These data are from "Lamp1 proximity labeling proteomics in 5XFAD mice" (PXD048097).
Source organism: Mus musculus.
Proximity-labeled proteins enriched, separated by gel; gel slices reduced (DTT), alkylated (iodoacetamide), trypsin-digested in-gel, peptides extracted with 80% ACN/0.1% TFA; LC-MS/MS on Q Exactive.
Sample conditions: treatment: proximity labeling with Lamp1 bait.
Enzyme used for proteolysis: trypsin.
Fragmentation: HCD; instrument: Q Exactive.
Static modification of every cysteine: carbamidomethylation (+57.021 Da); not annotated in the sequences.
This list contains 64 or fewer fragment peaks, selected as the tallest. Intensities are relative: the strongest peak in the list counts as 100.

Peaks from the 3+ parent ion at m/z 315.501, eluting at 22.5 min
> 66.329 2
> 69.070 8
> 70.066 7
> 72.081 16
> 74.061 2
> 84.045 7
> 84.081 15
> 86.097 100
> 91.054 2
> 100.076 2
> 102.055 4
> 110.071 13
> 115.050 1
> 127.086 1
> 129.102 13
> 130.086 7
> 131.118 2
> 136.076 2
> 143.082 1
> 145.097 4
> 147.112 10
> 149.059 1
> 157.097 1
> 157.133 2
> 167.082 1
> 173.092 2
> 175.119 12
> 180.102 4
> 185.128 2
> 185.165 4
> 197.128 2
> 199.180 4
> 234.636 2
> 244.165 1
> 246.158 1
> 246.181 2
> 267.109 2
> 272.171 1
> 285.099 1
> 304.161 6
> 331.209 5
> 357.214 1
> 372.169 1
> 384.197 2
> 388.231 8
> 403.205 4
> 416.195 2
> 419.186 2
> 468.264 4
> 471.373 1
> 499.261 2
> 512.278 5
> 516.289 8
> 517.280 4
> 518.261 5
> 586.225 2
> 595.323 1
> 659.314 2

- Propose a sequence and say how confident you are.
  IATM(ox)HEVK
Posterior probability: 0.95
Also possible: none

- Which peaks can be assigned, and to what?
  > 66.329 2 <?>
> 69.070 8 <?>
> 70.066 7 <?>
> 72.081 16 <imm(V)>
> 74.061 2 <y1 2+>
> 84.045 7 <imm(E-H2O)>
> 84.081 15 <imm(K-NH3)>
> 86.097 100 <imm(L/I)>
> 91.054 2 <?>
> 100.076 2 <?>
> 102.055 4 <imm(E)>
> 110.071 13 <imm(H)>
> 115.050 1 <?>
> 127.086 1 <?>
> 129.102 13 <y1-H2O>
> 130.086 7 <y1-NH3>
> 131.118 2 <?>
> 136.076 2 <?>
> 143.082 1 <?>
> 145.097 4 <internal-AT-CO>
> 147.112 10 <y1>
> 149.059 1 <?>
> 157.097 1 <?>
> 157.133 2 <a2>
> 167.082 1 <?>
> 173.092 2 <internal-AT>
> 175.119 12 <?>
> 180.102 4 <?>
> 185.128 2 <b2>
> 185.165 4 <?>
> 197.128 2 <?>
> 199.180 4 <?>
> 234.636 2 <?>
> 244.165 1 <?>
> 246.158 1 <?>
> 246.181 2 <y2>
> 267.109 2 <internal-HE>
> 272.171 1 <?>
> 285.099 1 <internal-M(ox)H>
> 304.161 6 <?>
> 331.209 5 <?>
> 357.214 1 <y3-H2O>
> 372.169 1 <y6-NH3 2+>
> 384.197 2 <?>
> 388.231 8 <?>
> 403.205 4 <?>
> 416.195 2 <?>
> 419.186 2 <?>
> 468.264 4 <?>
> 471.373 1 <?>
> 499.261 2 <?>
> 512.278 5 <y4>
> 516.289 8 <?>
> 517.280 4 <?>
> 518.261 5 <?>
> 586.225 2 <?>
> 595.323 1 <?>
> 659.314 2 <y5>

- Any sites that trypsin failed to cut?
  Zero.